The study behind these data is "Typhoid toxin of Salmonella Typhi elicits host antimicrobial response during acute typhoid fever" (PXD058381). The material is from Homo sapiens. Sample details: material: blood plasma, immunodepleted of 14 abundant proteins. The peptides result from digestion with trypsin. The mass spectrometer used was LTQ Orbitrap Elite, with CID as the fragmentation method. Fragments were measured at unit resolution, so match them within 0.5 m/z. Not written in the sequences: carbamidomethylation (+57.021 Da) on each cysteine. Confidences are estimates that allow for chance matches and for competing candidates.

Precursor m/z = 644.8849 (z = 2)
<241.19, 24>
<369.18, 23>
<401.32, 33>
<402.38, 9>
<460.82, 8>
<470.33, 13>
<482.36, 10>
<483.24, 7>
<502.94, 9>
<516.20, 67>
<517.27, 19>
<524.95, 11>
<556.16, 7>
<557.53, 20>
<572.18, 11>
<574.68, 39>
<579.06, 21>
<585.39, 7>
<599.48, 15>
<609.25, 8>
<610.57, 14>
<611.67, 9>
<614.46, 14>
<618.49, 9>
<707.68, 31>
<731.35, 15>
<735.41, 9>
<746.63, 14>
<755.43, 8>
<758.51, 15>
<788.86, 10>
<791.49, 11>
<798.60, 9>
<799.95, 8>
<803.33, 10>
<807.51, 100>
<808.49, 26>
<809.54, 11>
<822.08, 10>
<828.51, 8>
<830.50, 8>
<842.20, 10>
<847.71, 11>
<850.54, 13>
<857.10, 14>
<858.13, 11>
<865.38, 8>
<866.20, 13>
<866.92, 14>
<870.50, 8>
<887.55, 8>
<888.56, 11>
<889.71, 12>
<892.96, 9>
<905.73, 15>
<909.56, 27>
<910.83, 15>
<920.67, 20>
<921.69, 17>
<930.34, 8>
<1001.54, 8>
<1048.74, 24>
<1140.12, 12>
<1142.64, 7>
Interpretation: (fo)-IVQIYKDLLR
Confidence: 0.85
Modifications: formylation on the N-terminus
Chemical formula: C60H101N15O16
Calculated monoisotopic mass: 1287.7551 Da
Bonds covered: 7 of 9
From protein: Afamin (AFM, P43652)
Neutral mass: 1287.755 Da
Order taken from the database: Y5-K6, L9-R10
What each peak is: 807.51 is y6 | 516.20 is y4 | 574.68 is y9++ | 401.32 is y3 | 808.49 is y6 isotope | 241.19 is b2 | 1048.74 is y8 | 369.18 is b3 | 920.67 is y7 | 517.27 is y4 isotope | 524.95 is y8++ | 888.56 is b7 | 482.36 is b4 | 402.38 is y3 isotope | 755.43 is b6-H2O | 1001.54 is b8 | 460.82 is y7++ | 870.50 is b7-H2O